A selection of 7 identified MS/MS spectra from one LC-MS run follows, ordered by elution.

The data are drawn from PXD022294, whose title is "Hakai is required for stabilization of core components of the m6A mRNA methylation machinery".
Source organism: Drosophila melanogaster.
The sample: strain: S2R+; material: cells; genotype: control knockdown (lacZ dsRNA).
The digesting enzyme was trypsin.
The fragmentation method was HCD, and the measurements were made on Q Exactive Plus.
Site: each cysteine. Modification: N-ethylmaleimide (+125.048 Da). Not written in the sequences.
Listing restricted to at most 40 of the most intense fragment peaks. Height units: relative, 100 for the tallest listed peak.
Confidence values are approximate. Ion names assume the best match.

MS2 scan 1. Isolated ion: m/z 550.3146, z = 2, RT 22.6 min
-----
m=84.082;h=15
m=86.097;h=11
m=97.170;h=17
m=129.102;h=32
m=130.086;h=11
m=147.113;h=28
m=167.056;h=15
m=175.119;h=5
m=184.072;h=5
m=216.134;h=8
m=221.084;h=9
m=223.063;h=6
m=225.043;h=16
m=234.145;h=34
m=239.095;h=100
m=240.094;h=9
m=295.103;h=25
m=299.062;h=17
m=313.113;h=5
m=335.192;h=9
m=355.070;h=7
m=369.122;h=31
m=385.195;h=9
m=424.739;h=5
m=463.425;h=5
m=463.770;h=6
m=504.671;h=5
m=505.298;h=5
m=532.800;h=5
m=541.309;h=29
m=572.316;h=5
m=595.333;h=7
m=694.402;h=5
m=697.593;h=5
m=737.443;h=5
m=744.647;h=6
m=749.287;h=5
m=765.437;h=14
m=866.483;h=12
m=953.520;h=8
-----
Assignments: {"y(1) +K": 147.113, "y(2) +S": 234.145, "y(3) +T": 335.192, "y(5) +VA": 505.298, "b(3) +NNR": 385.195, "b(5) +PI": 595.333, "b(6) +V": 694.402, "b(7) +A": 765.437, "b(8) +T": 866.483, "b(9) +S": 953.520, "y(1)-H2O": 129.102, "y(1)-NH3": 130.086, "y(2)-H2O": 216.134, "b(8)-H2O++": 424.739, "a(7)": 737.443, "precursor-H2O++": 541.309, "K-NH3 immonium": 84.082, "L/I immonium": 86.097}
Match: NNRPIVATSK - firm, 99%
Modifications: none | Calculated monoisotopic mass: 1098.6146 Da | Precursor error: +0.1 ppm | Share of listed intensity explained: 45% | Order taken from the database: N1-R3, P4-I5

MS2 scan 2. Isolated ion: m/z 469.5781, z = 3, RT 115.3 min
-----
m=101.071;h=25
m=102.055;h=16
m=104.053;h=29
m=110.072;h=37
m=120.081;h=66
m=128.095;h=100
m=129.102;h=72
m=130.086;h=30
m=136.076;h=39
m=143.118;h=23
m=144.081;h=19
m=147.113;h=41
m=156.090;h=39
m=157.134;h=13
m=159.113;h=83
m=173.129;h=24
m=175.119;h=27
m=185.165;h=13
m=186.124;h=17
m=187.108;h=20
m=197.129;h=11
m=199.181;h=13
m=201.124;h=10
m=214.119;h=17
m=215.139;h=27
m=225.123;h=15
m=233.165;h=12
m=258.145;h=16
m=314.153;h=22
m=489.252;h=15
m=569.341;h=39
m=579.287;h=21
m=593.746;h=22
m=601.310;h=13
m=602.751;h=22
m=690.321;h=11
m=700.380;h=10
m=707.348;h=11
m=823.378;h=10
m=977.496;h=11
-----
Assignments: {"y(1) +R": 175.119, "y(4) +EQF": 579.287, "y(5) +Q": 707.348, "b(5)": 569.341, "b(6) +M": 700.380, "y(5)-NH3": 690.321, "Q immonium": 101.071, "E immonium": 102.055, "M immonium": 104.053, "F immonium": 120.081}
Match: DRLLAMQEQFR - good, 90%
Modifications: none | Calculated monoisotopic mass: 1405.7136 Da | Precursor error: -0.8 ppm | Share of listed intensity explained: 24% | Order taken from the database: D1-A5, E8-F10

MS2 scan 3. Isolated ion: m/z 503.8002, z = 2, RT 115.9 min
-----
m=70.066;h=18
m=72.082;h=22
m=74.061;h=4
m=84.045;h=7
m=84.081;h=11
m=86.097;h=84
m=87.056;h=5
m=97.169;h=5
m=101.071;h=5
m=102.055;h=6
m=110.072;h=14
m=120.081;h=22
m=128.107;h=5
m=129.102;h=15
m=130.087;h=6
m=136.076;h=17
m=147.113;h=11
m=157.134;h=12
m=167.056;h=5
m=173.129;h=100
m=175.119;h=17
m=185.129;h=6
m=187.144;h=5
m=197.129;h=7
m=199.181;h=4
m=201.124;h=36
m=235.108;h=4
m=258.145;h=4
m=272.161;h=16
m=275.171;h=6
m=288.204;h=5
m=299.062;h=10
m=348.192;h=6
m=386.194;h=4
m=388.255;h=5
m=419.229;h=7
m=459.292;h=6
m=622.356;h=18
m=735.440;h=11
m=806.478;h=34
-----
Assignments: {"y(1) +K": 147.113, "y(2) +Q": 275.171, "y(3) +L": 388.255, "y(4) +A": 459.292, "y(5) +Y": 622.356, "y(6) +I": 735.440, "y(7) +A": 806.478, "b(2) +SI": 201.124, "b(3) +A": 272.161, "y(1)-H2O": 129.102, "y(1)-NH3": 130.087, "y(2)-NH3": 258.145, "a(2)": 173.129, "int(IA-CO)": 157.134, "int(IA)": 185.129, "int(YA)": 235.108, "int(AIY)": 348.192, "int(AIYA)": 419.229, "Q-NH3 immonium": 84.045, "K-NH3 immonium": 84.081, "L/I immonium": 86.097, "Q immonium": 101.071, "Y immonium": 136.076}
Match: SIAIYALQK - firm, 99%
Modifications: none | Calculated monoisotopic mass: 1005.5859 Da | Precursor error: -0.0 ppm | Share of listed intensity explained: 73% | Order taken from the database: S1-I2

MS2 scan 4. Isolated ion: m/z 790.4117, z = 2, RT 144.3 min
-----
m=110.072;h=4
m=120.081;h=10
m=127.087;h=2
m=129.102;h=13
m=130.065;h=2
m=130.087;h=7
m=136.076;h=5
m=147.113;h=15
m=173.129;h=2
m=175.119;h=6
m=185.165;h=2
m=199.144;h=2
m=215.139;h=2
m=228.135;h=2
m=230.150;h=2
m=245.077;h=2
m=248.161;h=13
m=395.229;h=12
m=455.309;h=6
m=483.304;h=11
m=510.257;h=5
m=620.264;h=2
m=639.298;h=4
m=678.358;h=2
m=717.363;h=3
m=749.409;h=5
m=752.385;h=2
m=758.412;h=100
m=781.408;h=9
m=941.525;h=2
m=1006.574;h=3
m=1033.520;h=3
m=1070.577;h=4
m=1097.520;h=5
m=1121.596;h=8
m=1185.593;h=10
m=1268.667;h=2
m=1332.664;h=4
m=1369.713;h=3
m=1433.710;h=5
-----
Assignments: {"y(1) +K": 147.113, "y(2) +T": 248.161, "y(3) +F": 395.229, "y(4) +D": 510.257, "y(5) +E": 639.298, "y(6) +L": 752.385, "y(9) +PM(+15.99)T": 1097.520, "b(4)": 483.304, "b(8)": 941.525, "b(9) +E": 1070.577, "b(10) +D": 1185.593, "b(11) +F": 1332.664, "b(12) +T": 1433.710, "b(12)++": 717.363, "y(1)-H2O": 129.102, "y(1)-NH3": 130.087, "y(2)-H2O": 230.150, "y(9)-CH4SO": 1033.520, "b(9)-CH4SO": 1006.574, "b(10)-CH4SO": 1121.596, "b(11)-CH4SO": 1268.667, "b(12)-CH4SO": 1369.713, "a(4)": 455.309, "precursor-CH4SO++": 758.412, "precursor-H2O++": 781.408, "int(TL)": 215.139, "int(LN)": 228.135, "int(ED)": 245.077, "F immonium": 120.081}
Match: RLNVPM(+15.99)TLEDFTK - firm, 99%
Modifications: oxidation on M6 | Calculated monoisotopic mass: 1578.8076 Da | Precursor error: +0.8 ppm | Share of listed intensity explained: 88% | Order taken from the database: R1-V4, P5-T7

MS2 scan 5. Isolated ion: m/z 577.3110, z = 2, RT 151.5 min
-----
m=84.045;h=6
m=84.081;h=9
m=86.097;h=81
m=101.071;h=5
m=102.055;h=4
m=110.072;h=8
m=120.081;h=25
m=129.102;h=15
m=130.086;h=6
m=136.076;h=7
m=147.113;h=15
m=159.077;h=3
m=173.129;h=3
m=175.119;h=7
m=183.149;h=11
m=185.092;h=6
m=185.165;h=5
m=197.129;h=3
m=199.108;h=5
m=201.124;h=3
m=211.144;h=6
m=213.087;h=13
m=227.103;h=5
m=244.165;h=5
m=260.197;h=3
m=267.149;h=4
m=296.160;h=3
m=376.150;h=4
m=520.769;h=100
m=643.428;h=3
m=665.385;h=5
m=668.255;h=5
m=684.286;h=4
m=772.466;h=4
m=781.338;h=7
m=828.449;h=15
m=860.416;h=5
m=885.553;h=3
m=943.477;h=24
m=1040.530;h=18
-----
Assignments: {"y(1) +K": 147.113, "y(2) +I": 260.197, "y(5) +YEI": 665.385, "y(6) +Y": 828.449, "y(7) +D": 943.477, "y(8) +P": 1040.530, "y(8)++": 520.769, "b(2) +LP": 211.144, "b(6)": 781.338, "y(1)-H2O": 129.102, "y(1)-NH3": 130.086, "a(2)": 183.149, "int(PD-CO)": 185.092, "int(PD)": 213.087, "int(PDY)": 376.150, "int(PDYYE)": 668.255, "E-H2O immonium": 84.045, "K-NH3 immonium": 84.081, "L/I immonium": 86.097, "E immonium": 102.055, "Y immonium": 136.076}
Match: LPDYYEIIK - firm, 99%
Modifications: none | Calculated monoisotopic mass: 1152.6067 Da | Precursor error: +0.7 ppm | Share of listed intensity explained: 78% | Order taken from the database: Y5-E6

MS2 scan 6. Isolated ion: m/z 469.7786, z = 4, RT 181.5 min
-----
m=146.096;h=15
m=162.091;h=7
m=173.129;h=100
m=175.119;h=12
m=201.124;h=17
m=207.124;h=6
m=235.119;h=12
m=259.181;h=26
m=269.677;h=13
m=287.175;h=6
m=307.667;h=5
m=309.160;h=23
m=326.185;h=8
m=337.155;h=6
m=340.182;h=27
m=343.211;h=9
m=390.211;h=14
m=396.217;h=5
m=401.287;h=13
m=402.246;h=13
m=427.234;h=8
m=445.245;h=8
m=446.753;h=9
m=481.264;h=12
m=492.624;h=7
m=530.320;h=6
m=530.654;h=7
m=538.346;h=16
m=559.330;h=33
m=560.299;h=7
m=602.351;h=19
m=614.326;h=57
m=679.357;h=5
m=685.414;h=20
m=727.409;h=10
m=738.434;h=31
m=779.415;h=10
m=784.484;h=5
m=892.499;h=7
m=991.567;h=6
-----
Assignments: {"y(1) +R": 175.119, "y(3) +LI": 401.287, "y(4) +H": 538.346, "y(4)++": 269.677, "y(5) +F": 685.414, "y(5)++": 343.211, "y(6) +V": 784.484, "y(12)++": 738.434, "y(12)+++": 492.624, "y(13)+++ +L": 530.320, "y(14)+++ +S": 559.330, "b(2) +TV": 201.124, "b(9)-H2O++": 481.264, "a(2)": 173.129, "y(13)+++ M+1": 530.654}
Match: TVSLGHRLDIVFHLIR - firm, 99%
Modifications: none | Calculated monoisotopic mass: 1875.0843 Da | Precursor error: +0.5 ppm | Share of listed intensity explained: 48% | Order taken from the database: T1-V2, G5-I10

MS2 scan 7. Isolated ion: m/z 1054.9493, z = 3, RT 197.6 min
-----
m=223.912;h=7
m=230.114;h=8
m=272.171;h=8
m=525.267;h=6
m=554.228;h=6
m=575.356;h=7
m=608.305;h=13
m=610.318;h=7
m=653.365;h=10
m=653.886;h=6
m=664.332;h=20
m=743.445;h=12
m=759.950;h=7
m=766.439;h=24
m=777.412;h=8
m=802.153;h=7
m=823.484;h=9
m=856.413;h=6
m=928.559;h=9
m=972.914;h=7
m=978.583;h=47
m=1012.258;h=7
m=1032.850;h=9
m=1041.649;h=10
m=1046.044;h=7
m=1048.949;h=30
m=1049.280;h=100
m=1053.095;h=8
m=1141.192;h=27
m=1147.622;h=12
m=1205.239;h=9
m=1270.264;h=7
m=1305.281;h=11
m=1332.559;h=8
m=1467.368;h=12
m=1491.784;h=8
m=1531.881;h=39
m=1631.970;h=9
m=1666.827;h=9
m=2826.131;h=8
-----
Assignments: {"y(5)": 575.356, "y(7) +PA": 743.445, "y(9) +GK": 928.559, "y(10) +I": 1041.649, "y(12)++ +HQ": 653.886, "y(15) +PAG": 1531.881, "y(15)++": 766.439, "y(22)++": 1141.192, "y(23)++ +K": 1205.239, "y(25)++ +AE": 1305.281, "y(28)++ +PLN": 1467.368, "y(28)+++": 978.583, "b(2) +QT": 230.114, "b(14)++": 759.950, "b(15) +L": 1631.970, "b(6)-NH3": 608.305, "b(20)-NH3++": 1053.095, "precursor-H2O+++": 1048.949, "precursor-NH3+++": 1049.280, "int(PLNAE)": 525.267, "int(PLNAEK)": 653.365}
Match: QTPLNAEKPLVTLLLPAGHQIGKPAPLFAK - good, 90%
Modifications: none | Calculated monoisotopic mass: 3161.8329 Da | Precursor error: -2.2 ppm | Share of listed intensity explained: 72% | Order taken from the database: Q1-T2, P3-N5, A6-E7, P9-L14, P16-G18, H19-Q20, G22-K23, P24-A25, P26-K30